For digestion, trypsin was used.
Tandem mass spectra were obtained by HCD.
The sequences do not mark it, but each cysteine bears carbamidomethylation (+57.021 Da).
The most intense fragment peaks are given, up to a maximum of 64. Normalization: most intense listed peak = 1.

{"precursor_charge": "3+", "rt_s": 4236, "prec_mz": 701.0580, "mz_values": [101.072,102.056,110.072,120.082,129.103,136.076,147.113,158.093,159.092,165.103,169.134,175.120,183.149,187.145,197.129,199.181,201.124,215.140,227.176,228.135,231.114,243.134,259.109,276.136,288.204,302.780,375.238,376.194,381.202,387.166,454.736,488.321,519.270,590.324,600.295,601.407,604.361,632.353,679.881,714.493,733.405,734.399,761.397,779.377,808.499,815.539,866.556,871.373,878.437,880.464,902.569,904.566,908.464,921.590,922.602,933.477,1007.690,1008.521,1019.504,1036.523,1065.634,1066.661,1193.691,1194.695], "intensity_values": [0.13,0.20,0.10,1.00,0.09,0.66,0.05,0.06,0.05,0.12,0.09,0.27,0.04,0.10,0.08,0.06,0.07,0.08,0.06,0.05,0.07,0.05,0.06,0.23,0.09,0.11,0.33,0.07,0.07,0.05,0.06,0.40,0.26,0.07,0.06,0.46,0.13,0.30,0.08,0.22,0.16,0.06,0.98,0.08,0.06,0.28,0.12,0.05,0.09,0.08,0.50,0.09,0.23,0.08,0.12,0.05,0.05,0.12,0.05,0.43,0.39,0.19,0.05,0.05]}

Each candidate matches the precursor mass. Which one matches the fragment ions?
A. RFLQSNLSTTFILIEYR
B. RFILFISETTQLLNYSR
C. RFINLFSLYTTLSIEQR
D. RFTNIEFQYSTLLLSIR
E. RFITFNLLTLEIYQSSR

RFTNIEFQYSTLLLSIR, listed as D. A count of matched b and y ions gives 2 for A, 1 for B, 1 for C, 18 for D and 1 for E.

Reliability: confident, 99%
Ion assignments:
mz,ion
101.072,immonium Q
102.056,immonium E
120.082,immonium F
136.076,immonium Y
158.093,y1-NH3
175.120,y1
187.145,internal TL-CO
197.129,internal TL-H2O
199.181,internal LL-CO
201.124,internal LS
215.140,internal TL
227.176,internal LL
228.135,internal NI
243.134,internal IE
276.136,internal FQ
288.204,y2
375.238,y3
381.202,b6++
454.736,b7++
488.321,y4
519.270,b4
600.295,b9++
601.407,y5
604.361,a5
632.353,b5
714.493,y6
733.405,a6
761.397,b6
815.539,y7
880.464,a7
902.569,y8
908.464,b7
1019.504,b8-NH3
1036.523,b8
1065.634,y9
1193.691,y10
1194.695,y10 iso1